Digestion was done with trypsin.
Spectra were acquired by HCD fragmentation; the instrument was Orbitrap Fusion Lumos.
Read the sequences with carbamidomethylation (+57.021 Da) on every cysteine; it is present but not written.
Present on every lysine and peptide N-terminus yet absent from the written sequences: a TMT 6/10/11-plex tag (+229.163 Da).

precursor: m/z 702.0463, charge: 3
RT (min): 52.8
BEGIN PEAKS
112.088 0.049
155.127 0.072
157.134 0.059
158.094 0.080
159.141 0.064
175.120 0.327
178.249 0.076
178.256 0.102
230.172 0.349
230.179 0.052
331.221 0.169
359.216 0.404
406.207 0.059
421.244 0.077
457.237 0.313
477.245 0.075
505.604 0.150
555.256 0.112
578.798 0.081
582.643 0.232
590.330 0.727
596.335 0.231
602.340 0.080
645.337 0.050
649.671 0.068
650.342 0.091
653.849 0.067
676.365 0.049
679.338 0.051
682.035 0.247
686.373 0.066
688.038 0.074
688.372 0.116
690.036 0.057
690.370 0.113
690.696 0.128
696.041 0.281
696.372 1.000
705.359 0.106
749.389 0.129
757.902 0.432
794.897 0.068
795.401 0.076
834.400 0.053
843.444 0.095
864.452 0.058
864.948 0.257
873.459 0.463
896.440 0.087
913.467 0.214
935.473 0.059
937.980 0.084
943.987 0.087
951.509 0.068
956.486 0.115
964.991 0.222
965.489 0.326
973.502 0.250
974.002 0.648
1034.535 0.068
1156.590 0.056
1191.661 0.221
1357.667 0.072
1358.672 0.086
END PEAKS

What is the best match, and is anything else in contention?
EPGREDKEDIASGSR [confident, 99%]

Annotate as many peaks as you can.
175.120,y1
406.207,y4
477.245,y5
590.330,y6
705.359,y7
834.400,y8
1191.661,y9
596.335,y9 2+
653.849,y10 2+
873.459,y14 2+
582.643,y14 3+
359.216,b1
913.467,b6
457.237,b6 2+
757.902,b9 2+
158.094,y1-NH3
645.337,y10-NH3 2+
864.452,y14-H2O 2+
864.948,y14-NH3 2+
896.440,b6-NH3
749.389,b9-NH3 2+
331.221,a1
696.041,parent-H2O 3+
696.372,parent-NH3 3+
555.256,int. PGRED
602.340,int. EDK
112.088,R-NH3 immonium
230.172,intact tag